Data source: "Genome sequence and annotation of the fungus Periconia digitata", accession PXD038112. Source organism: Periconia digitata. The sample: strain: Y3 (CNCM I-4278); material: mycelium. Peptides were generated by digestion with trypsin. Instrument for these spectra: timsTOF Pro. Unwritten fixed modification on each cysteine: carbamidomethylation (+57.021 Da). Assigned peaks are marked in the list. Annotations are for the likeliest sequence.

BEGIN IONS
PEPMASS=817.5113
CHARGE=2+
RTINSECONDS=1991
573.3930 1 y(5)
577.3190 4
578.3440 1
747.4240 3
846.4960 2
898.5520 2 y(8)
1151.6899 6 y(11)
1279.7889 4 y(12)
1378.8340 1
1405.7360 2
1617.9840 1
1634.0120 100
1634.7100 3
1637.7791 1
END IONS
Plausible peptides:
* AALVKPGVPLDIVLTK, probability 90%
Cleavages seen: 4 of 15; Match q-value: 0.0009; Protein's organism: Periconia digitata; Measured neutral mass: 1633.008 Da